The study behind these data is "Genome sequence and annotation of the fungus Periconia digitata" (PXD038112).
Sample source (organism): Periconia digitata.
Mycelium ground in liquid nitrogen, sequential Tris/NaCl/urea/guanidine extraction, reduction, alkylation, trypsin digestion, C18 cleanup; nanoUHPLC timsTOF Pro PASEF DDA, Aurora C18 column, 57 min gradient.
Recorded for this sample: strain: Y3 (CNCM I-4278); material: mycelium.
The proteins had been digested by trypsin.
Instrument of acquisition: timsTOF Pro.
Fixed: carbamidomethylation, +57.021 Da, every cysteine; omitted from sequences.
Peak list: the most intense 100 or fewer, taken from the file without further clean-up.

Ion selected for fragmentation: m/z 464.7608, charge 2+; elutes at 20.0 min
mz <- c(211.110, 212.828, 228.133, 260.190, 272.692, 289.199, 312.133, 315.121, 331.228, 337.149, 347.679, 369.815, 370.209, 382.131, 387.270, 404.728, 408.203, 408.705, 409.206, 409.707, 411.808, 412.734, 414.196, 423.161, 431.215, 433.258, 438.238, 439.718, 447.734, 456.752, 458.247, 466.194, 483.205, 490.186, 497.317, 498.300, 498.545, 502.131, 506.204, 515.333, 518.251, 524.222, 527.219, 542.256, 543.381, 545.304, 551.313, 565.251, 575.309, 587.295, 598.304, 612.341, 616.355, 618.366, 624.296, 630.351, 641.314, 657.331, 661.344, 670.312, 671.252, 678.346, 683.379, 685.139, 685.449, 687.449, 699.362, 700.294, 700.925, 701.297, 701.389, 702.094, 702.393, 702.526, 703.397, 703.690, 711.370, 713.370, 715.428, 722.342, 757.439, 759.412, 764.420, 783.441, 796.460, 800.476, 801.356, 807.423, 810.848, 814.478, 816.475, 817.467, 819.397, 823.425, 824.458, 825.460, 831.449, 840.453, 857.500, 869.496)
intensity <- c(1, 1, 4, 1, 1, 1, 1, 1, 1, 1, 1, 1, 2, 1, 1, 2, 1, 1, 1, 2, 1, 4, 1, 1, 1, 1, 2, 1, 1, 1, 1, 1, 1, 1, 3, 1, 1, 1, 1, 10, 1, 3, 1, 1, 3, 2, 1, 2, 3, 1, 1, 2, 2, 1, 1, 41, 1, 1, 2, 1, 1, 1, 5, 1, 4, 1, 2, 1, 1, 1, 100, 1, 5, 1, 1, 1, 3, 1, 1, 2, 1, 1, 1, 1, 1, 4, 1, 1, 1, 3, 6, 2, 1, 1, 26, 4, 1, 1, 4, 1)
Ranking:
1) NLADQVIR [99%]
Mods: none
Calculated monoisotopic mass: 927.5138 Da
Mass error: -7.2 ppm
Bonds covered: 6 of 7
Species: Periconia digitata
Observed mass: 927.507 Da
Annotated peaks: b2-NH3 = 211.110 | b2 = 228.133 | y3 = 387.270 | b4 = 414.196 | y4-H2O = 497.317 | y4-NH3 = 498.300 | y4 = 515.333 | b5 = 542.256 | y5-H2O = 612.341 | b6-NH3 = 624.296 | y5 = 630.351 | b6 = 641.314 | y6-H2O = 683.379 | y6 = 701.389 | y6 isotope = 702.393 | y6 2nd isotope = 703.397 | y7-H2O = 796.460 | y7 = 814.478